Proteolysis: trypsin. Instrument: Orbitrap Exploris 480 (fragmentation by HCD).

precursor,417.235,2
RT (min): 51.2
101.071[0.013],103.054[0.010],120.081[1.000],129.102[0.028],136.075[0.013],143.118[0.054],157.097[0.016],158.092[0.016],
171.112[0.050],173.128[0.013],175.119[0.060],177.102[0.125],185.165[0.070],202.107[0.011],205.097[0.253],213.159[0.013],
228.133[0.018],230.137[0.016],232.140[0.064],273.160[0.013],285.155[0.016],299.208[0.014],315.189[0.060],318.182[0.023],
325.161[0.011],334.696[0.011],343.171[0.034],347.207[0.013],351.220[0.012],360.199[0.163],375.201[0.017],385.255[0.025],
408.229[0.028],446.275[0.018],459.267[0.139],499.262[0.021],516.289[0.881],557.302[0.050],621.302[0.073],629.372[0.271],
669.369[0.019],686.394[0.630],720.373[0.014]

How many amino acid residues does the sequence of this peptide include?
Number of residues: 8.

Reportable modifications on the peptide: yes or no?
No, none.

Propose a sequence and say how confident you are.
1. FGLGVQGR (confident, 99%)

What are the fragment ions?
  101.071 imm. Q
  120.081 imm. F
  129.102 internal GV-CO
  143.118 internal GL-CO
  157.097 internal GV
  158.092 y(1)-NH3
  171.112 internal GL
  175.119 y(1)
  177.102 a(2)
  205.097 b(2)
  228.133 internal VQ
  230.137 y(4)(2+)
  232.140 y(2)
  285.155 internal GVQ
  315.189 y(6)(2+)
  318.182 b(3)
  343.171 y(3)-NH3
  347.207 a(4)
  360.199 y(3)
  375.201 b(4)
  408.229 precursor-H2O(2+)
  459.267 y(4)
  499.262 y(5)-NH3
  516.289 y(5)
  629.372 y(6)
  669.369 y(7)-NH3
  686.394 y(7)

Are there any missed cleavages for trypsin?
No missed cleavages.

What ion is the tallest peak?
Identity of m/z 120.081: imm. F - the immonium ion of phenylalanine.

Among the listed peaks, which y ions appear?
y1, y2, y3, y4, y5, y6 and y7.

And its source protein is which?
Outer membrane beta-barrel protein (KHY35_17625, A0A943HT41, Bacteroides thetaiotaomicron), residues 41 to 48 (not unique: other genes encoding it, 3).